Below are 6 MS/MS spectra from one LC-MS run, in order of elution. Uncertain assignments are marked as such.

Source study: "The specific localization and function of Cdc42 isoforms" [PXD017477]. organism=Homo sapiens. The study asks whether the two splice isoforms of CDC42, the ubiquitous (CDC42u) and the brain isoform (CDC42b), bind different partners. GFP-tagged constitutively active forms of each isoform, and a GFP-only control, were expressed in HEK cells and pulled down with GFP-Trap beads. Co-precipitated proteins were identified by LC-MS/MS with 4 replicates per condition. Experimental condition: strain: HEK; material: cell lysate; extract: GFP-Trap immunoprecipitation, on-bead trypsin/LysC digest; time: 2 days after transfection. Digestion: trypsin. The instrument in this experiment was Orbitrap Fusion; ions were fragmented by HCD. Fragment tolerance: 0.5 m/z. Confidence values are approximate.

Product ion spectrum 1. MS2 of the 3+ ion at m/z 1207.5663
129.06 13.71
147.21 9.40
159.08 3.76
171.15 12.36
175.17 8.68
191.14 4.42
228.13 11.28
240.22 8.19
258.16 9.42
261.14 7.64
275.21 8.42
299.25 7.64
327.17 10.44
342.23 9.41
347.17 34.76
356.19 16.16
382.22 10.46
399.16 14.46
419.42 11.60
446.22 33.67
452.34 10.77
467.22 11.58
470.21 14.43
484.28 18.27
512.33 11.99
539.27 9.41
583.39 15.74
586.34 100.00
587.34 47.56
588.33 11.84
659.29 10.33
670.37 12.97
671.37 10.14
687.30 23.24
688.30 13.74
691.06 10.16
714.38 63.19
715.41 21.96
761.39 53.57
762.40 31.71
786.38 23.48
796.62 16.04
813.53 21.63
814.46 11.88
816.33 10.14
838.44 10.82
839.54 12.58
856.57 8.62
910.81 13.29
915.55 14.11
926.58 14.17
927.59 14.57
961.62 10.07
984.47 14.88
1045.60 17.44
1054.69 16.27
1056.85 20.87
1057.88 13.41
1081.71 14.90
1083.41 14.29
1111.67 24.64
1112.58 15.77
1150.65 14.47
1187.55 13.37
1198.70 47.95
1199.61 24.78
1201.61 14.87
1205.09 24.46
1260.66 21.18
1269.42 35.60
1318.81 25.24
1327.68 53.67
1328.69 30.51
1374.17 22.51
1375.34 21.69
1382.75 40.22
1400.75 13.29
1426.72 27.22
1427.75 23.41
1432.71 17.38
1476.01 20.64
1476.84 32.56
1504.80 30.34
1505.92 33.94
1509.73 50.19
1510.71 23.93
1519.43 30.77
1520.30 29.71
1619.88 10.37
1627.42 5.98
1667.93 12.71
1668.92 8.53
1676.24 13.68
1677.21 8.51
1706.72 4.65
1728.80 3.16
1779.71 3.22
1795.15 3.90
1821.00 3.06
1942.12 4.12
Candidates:
1) IGVGGGAASSVQVQGDN[Deamidated]TSDLDFGAVQRGDPEMEQK, probability 35%
2) IGVGGGAASSVQVQGDNTSDLDFGAVQ[Deamidated]RGDPEMEQK, probability 30%
3) IGVGGGAASSVQVQ[Deamidated]GDNTSDLDFGAVQRGDPEMEQK, probability 10%
4) IGVGGGAASSVQVQGDNTSDLDFGAVQRGDPEMEQK selected as M+1, probability 10%
Ion assignments (best match): y1-H2O 129.06; y1 147.21; b2 171.15; y2-NH3 258.16; y2 275.21; a4 299.25; b4 327.17; a5 356.19; y8²⁺ 467.22; b7 512.33; b8 583.39; b9 670.37; y6 761.39; y6+i 762.40; y14²⁺ 796.62; b11-H2O 838.44; b11 856.57; b12 984.47; b13 1083.41; precursor-H2O³⁺ 1201.61; y23-H2O²⁺ 1260.66; y23²⁺ 1269.42; y13-H2O 1426.72; y13-H2O+i 1427.75; y26²⁺ 1432.71; y27²⁺ 1476.01; y28²⁺ 1519.43; y33²⁺ 1676.24; y15 1706.72; b35-H2O²⁺ 1728.80

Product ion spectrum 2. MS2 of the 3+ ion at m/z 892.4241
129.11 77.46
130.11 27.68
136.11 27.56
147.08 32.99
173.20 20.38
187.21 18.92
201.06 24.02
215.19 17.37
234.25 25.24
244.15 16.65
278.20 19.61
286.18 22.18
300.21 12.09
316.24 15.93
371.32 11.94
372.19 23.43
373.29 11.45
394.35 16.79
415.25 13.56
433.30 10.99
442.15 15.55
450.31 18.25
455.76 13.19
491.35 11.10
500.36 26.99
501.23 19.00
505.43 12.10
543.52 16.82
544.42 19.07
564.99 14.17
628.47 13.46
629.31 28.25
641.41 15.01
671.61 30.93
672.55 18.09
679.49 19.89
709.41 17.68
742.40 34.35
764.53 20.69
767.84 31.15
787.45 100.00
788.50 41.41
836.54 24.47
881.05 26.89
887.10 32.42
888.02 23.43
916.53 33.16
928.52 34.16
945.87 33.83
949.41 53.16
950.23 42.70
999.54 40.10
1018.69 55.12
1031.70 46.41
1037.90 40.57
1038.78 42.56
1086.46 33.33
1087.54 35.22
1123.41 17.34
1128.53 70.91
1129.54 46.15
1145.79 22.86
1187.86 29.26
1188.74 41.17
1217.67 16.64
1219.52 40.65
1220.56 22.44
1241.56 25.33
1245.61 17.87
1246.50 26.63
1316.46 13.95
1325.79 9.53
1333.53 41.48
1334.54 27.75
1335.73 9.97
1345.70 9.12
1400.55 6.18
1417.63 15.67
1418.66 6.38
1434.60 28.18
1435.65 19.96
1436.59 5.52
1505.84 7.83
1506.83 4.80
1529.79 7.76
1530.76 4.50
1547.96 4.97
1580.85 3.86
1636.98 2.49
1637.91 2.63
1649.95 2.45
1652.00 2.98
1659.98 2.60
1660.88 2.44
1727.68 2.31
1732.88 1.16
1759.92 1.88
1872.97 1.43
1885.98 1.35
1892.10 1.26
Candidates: not identified

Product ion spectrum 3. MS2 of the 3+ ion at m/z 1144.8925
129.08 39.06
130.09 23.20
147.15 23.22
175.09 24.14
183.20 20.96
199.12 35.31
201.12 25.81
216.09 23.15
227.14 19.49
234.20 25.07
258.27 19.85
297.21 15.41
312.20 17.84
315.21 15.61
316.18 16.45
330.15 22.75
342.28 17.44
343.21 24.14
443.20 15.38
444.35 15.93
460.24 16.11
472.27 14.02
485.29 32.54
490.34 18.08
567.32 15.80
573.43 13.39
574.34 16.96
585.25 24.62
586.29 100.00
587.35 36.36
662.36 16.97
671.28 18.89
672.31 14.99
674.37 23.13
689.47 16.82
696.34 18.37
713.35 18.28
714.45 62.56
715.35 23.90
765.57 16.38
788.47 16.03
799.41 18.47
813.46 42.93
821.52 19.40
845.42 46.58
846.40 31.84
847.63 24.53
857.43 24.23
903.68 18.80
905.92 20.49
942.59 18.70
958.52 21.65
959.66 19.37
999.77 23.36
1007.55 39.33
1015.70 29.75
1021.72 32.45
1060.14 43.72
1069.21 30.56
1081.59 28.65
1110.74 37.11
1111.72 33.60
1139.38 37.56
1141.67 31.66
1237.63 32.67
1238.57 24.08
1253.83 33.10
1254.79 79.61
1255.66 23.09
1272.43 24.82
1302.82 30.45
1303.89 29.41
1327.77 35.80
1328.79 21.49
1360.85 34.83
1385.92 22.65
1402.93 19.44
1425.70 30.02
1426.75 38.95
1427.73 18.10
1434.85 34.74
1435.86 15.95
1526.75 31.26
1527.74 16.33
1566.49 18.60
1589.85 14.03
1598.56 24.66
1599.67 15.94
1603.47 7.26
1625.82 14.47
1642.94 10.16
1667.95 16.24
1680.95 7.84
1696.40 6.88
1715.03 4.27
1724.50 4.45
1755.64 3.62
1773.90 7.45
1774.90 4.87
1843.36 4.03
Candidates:
1) LLDENKDSLINFKEFVTGMSGMYHGDLTEK selected as M+1, probability 99%
Ion assignments: y1-H2O 129.08; y1 147.15; a2 199.12; b2 227.14; y2-H2O 258.27; b3 342.28; y4-H2O 472.27; y4 490.34; b5-H2O 567.32; b5 585.25; y6 662.36; b6-NH3 696.34; b6 713.35; y7 799.41; y15²⁺ 813.46; y17-H2O²⁺ 942.59; y18²⁺ 1015.70; y28³⁺ 1069.21; b10 or b20²⁺ 1141.67; y11 1237.63; y11+i 1238.57; y23²⁺ 1302.82; b24²⁺ 1385.92; b12 1402.93; y13 1425.70; y14 1526.75; y14+i 1527.74; y28²⁺ 1603.47; y15 1625.82; b14-NH3 1642.94; y16-NH3 1755.64

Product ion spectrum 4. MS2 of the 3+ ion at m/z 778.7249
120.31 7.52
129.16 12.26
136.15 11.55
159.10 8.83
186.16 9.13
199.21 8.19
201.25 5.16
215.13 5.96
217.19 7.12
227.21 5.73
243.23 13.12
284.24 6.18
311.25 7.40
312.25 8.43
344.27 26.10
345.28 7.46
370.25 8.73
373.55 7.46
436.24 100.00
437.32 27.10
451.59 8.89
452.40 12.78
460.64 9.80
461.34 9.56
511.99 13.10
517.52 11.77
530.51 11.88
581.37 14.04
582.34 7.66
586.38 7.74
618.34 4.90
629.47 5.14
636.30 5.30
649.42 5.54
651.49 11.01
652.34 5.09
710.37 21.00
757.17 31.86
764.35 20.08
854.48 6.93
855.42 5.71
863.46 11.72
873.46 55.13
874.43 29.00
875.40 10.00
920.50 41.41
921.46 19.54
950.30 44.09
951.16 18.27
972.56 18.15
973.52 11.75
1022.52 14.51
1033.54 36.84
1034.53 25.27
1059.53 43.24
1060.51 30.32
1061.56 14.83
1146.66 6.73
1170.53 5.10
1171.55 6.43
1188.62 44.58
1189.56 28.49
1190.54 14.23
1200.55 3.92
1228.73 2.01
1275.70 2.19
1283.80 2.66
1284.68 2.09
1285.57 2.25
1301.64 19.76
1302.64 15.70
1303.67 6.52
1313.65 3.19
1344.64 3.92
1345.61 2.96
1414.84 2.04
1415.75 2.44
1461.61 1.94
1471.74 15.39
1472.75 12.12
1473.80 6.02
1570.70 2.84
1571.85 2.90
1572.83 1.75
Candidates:
1) RGSC[+31.9898]VTQVGLLESVYEMFRK, probability 40%
Ion assignments: a1 or y1-H2O 129.16; imm(Y) 136.15; a2 186.16; b3-NH3 284.24; b4 436.24; b4+i 437.32; b9²⁺ 460.64; b10²⁺ 517.52; y8²⁺ 530.51; y4 581.37; b6-H2O 618.34; b12-H2O²⁺ 629.47; b6 636.30; y10²⁺ 651.49; y5 710.37; b7 764.35; b8 863.46; y6 873.46; y6+i 874.43; b9 920.50; b9+i 921.46; y16²⁺ 950.30; y7 972.56; y7+i 973.52; b10 1033.54; b10+i 1034.53; y8 1059.53; y8+i 1060.51; b11 1146.66; y9-H2O 1170.53; y9-NH3 1171.55; y9 1188.62; y9+i 1189.56; b12 1275.70; y10 1301.64; y10+i 1302.64; b13-H2O 1344.64; b13-H2O+i 1345.61; y11 1414.84; y12 1471.74; y12+i 1472.75

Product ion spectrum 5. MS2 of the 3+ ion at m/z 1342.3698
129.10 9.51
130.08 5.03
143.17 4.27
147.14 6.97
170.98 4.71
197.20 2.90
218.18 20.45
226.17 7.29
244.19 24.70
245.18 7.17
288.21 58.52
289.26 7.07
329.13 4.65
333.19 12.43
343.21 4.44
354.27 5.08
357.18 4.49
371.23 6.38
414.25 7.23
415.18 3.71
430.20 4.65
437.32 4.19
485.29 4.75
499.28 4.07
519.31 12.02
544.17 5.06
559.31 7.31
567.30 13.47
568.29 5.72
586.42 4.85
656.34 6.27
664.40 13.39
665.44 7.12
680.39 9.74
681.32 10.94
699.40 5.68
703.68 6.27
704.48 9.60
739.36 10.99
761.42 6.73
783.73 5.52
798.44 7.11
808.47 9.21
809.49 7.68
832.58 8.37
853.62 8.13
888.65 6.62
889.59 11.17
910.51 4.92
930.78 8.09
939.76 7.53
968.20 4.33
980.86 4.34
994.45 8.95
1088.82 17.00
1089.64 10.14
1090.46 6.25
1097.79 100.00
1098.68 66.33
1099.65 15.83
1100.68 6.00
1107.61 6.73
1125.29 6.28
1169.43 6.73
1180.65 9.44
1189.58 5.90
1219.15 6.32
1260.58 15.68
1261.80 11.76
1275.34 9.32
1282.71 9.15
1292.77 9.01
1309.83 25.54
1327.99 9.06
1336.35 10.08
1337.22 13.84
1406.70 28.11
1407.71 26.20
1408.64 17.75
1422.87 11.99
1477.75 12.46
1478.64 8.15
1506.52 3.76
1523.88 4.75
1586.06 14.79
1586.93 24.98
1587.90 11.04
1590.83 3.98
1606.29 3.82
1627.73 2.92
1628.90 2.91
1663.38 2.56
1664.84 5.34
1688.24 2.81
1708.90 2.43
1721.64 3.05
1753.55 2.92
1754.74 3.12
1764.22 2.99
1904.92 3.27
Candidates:
1) GIAEQTVVTLRNPNAVLTLVDDNLAPEYQKELWDAK selected as M+1, probability 30%
2) GIAEQTVVTLRNPN[Deamidated]AVLTLVDDNLAPEYQKELWDAK, probability 25%
3) GIAEQTVVTLRNPNAVLTLVDDN[Deamidated]LAPEYQKELWDAK, probability 20%
4) GIAEQTVVTLRN[Deamidated]PNAVLTLVDDNLAPEYQKELWDAK, probability 5%
Ion assignments (best match): y1-H2O 129.10; a2 143.17; y1 147.14; y2 218.18; y3 333.19; a4 343.21; b4 371.23; b5 499.28; y4 519.31; b7-H2O or b13-H2O²⁺ 681.32; b7 699.40; y12²⁺ 739.36; y6 761.42; b8 798.44; b16²⁺ 832.58; y7 889.59; y15²⁺ 910.51; b18-H2O²⁺ 930.78; b18²⁺ 939.76; b30³⁺ 1088.82; y9 1180.65; b12 1282.71; b25²⁺ 1309.83; precursor-H2O³⁺ 1336.35; y11 1406.70; y11+i 1407.71; b27²⁺ 1422.87; y12 1477.75; y12+i 1478.64; y13 1590.83; y29²⁺ 1663.38; b32²⁺ 1753.55

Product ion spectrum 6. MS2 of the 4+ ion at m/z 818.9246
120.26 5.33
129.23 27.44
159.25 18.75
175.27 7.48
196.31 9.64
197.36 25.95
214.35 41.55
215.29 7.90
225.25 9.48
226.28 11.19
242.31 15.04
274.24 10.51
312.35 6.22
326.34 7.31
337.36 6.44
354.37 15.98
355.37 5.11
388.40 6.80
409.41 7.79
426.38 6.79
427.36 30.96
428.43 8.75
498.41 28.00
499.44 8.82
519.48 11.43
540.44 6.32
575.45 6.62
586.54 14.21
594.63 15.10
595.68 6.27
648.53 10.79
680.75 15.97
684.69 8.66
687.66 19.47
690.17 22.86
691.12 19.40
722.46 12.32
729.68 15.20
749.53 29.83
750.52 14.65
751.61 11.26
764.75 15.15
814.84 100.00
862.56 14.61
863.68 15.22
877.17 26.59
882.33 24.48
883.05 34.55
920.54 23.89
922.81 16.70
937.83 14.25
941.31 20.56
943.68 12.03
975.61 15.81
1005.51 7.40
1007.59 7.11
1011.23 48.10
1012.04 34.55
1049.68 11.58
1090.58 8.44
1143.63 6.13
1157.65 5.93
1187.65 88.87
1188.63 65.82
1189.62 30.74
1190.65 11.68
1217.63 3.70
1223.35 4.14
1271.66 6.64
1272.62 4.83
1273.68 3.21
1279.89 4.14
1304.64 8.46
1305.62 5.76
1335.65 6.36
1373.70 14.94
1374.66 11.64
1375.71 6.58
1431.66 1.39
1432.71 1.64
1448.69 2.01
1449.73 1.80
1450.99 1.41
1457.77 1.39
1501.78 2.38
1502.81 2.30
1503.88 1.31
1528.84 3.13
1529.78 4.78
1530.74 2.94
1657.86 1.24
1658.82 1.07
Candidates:
1) QLSDAISIIGREDFPQKWPDLLTEMVNR selected as M+1, probability 45%
2) QLSDAISIIGR[Deamidated]EDFPQKWPDLLTEMVNR, probability 30%
3) QLSDAISIIGREDFPQ[Deamidated]KWPDLLTEMVNR, probability 5%
Ion assignments (best match): imm(F) 120.26; imm(W) 159.25; y1 175.27; a2 214.35; b2-NH3 225.25; b2 242.31; b3-NH3 312.35; y3 388.40; b4-H2O 426.38; b4-NH3 427.36; b4-NH3+i 428.43; b5-NH3 498.41; b5-NH3+i 499.44; y4 519.48; y10²⁺ 594.63; y5 648.53; y11²⁺ 687.66; y6 749.53; y6+i 750.52; y7 862.56; b16-H2O²⁺ 877.17; y22³⁺ 882.33; y15²⁺ 937.83; b17-H2O²⁺ or b9 941.31; y24³⁺ 943.68; y8 975.61; y26³⁺ 1011.23; y9 1090.58; y10 1187.65; y10+i 1188.63; y11 1373.70; y11+i 1374.66; y12 1501.78; y12+i 1502.81; b14-NH3 1528.84